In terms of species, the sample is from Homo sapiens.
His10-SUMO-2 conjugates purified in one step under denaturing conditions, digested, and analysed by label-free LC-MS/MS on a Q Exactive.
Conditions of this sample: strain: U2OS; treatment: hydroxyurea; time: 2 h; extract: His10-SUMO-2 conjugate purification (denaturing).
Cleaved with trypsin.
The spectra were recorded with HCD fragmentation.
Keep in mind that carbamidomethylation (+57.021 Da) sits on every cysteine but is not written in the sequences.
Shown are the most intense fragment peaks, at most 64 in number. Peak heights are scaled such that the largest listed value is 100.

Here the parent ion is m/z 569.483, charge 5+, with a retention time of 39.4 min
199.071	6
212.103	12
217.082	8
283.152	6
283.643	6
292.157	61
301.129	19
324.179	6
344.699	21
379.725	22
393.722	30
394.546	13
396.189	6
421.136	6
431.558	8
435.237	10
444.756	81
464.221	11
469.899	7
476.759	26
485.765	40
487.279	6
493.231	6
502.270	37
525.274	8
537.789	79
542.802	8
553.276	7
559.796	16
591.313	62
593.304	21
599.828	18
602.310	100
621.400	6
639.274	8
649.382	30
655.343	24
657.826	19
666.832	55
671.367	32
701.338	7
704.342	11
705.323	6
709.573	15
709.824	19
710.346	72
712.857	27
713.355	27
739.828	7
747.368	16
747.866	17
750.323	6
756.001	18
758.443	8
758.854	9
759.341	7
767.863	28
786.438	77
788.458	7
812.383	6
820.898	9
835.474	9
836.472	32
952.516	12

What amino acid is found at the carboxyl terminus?
Arginine, i.e. R.

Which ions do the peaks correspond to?
435.237 y3; 344.699 y5^2; 444.756 y7^2; 502.270 y8^2; 537.789 y9^2; 602.310 y10^2; 666.832 y11^2; 710.346 y12^2; 767.863 y13^2; 649.382 b5; 786.438 b6; 393.722 b6^2; 485.765 b8^2; 324.179 b8^3; 591.313 b10^2; 394.546 b10^3; 655.343 b11^2; 712.857 b12^2; 820.898 b14^2; 671.367 y5-17; 593.304 y10-18^2; 657.826 y11-18^2; 701.338 y12-18^2; 758.854 y13-18^2; 759.341 y13-17^2; 952.516 b8-18; 476.759 b8-18^2; 704.342 b12-17^2; 747.368 b13-18^2; 747.866 b13-17^2; 812.383 b14-17^2; 758.443 a6; 199.071 int SE-18; 212.103 int PN; 217.082 int SE; 396.189 int PSPN; 639.274 int PSPNQD; 713.355 b12^2 isotope

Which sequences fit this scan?
HRELLHPSPNQDSEEADSIPRPYR, 99%

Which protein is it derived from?
Zinc finger protein 646 (ZNF646, O15015), residues 26 to 49.

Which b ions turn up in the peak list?
b5, b6, b8, b10, b11, b12 and b14.